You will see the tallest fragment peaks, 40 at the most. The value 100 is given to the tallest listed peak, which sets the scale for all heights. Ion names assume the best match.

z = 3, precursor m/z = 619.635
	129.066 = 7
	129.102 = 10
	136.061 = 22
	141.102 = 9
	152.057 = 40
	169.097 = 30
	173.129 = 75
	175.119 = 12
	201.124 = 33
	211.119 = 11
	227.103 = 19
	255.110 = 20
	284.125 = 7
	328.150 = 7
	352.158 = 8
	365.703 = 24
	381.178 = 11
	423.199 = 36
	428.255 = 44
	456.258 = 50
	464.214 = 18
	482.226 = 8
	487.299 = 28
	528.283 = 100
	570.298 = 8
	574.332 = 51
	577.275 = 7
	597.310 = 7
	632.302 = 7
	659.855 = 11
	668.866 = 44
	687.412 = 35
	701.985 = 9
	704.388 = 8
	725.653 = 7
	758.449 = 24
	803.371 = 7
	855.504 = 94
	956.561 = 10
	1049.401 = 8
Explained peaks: b2 at 129.066; int PA-CO at 141.102; int PA at 169.097; int IS-CO at 173.129; y1 at 175.119; int IS at 201.124; int PE at 227.103; b4-H3PO4 at 255.110; int GPE at 284.125; int PET at 328.150; b5-H3PO4 at 352.158; int PGPE at 381.178; b6-H3PO4 at 423.199; y8++ at 428.255; int PGPET at 482.226; y4 at 487.299; y5 at 574.332; b8-H3PO4 at 577.275; y13-H2O++ at 659.855; y13++ at 668.866; y6 at 687.412; y14++ at 704.388; y7 at 758.449; b10-H3PO4 at 803.371; y8 at 855.504; y9 at 956.561
Interpretation: AGGS[+79.9663]PAPGPETPAISPSKR
How sure: confident, 99%
Modifications: phosphorylation on S4 | Elemental formula: C76H126N23O29P | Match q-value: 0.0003 | Protein: Deoxyuridine 5'-triphosphate nucleotidohydrolase, mitochondrial (DUT, P33316) | Taxon: Homo sapiens | Neutral mass: 1855.883 Da

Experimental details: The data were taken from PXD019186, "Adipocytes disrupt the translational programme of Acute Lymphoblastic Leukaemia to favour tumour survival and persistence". Sample origin: Homo sapiens. Experimental condition: strain: Nalm-6; material: leukaemia cells isolated from co-culture; health: acute lymphoblastic leukaemia; medium: RPMI 1640 with 10% FBS; extract: phosphopeptides (TiO2 enrichment). Digestion was done with trypsin. Measured on Q Exactive (HCD).